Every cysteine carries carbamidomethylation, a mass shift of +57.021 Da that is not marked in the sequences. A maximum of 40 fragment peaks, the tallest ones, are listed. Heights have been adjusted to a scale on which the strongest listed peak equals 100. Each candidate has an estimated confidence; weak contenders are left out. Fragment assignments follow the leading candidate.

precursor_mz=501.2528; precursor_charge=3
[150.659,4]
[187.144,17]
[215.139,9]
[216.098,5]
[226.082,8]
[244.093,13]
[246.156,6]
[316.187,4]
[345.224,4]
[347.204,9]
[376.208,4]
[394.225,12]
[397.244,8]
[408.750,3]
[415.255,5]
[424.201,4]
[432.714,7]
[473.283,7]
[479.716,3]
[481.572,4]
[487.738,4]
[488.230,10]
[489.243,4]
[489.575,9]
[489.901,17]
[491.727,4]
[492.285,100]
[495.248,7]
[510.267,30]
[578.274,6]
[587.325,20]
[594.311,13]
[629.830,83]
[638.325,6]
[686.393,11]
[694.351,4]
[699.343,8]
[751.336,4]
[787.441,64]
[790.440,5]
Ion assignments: 246.156 is y2 +AR, 347.204 is y3 +T, 510.267 is y4 +Y, 638.325 is y5 +Q, 376.208 is y6(2+) +L, 594.311 is y10(2+), 629.830 is y11(2+) +A, 694.351 is y12(2+) +E, 244.093 is b2 +NE, 751.336 is b7, 432.714 is b8(2+) +L, 578.274 is b10(2+) +QY, 226.082 is b2-18, 424.201 is b8-17(2+), 487.738 is b9-18(2+), 488.230 is b9-17(2+), 216.098 is a2, 495.248 is precursor-18(3+)
Assignment: NEAGHIELQYTAR
Probability correct: 99%
PTMs: none
Precursor error: +3.0 ppm
Bonds covered: 8 of 12
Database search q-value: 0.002
Observed mass: 1500.737 Da
Order not fixed by the main ion series: G4-E7, A12-R13

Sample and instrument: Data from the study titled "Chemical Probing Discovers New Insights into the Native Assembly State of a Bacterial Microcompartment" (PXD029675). Material from Salmonella enterica subsp. enterica serovar Typhimurium str. LT2 was analysed. Conditions of this sample: strain: LT2; treatment: DSSO cross-linker. The proteins had been digested by trypsin. The fragmentation method was CID, and the measurements were made on Orbitrap Fusion Lumos.